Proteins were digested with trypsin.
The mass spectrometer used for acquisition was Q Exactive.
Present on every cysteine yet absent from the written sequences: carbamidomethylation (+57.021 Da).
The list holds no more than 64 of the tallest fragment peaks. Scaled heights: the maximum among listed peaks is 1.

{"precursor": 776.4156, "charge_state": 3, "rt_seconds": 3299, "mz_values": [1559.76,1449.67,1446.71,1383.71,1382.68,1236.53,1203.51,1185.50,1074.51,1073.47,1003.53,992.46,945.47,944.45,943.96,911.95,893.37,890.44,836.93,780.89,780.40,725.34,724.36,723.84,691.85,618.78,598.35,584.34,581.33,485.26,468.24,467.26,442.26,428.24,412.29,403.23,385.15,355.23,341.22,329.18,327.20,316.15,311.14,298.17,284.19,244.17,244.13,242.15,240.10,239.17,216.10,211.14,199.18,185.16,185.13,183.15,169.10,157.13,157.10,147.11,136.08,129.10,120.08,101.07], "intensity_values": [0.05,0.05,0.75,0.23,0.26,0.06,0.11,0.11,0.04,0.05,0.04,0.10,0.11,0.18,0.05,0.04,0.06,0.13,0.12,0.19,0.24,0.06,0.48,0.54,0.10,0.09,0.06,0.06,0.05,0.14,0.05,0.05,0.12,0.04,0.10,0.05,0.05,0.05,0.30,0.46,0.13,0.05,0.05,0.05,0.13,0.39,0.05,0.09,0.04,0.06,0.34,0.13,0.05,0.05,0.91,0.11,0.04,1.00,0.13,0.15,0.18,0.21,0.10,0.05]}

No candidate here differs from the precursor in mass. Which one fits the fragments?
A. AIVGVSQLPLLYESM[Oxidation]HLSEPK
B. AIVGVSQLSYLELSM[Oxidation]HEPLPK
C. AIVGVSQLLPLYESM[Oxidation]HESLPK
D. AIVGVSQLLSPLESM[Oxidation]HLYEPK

Candidate C: AIVGVSQLLPLYESM[Oxidation]HESLPK.

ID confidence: almost certain, 99%
Peaks accounted for: 147.11 -> y1, 244.17 -> y2, 944.45 -> y8, 1073.47 -> y9, 1236.53 -> y10, 618.78 -> y10²⁺, 1446.71 -> y12, 723.84 -> y12²⁺, 1559.76 -> y13, 780.40 -> y13²⁺, 836.93 -> y14²⁺, 185.13 -> b2, 284.19 -> b3, 341.22 -> b4, 129.10 -> y1-H2O, 1382.68 -> y12-CH4SO, 157.13 -> a2, 157.10 -> internal VG, 183.15 -> internal LP-CO, 211.14 -> internal LP, 216.10 -> internal SQ, 242.15 -> internal QL, 244.13 -> internal GVS, 298.17 -> internal SLP, 329.18 -> internal SQL, 355.23 -> internal QLL, 442.26 -> internal SQLL, 101.07 -> immonium Q, 136.08 -> immonium Y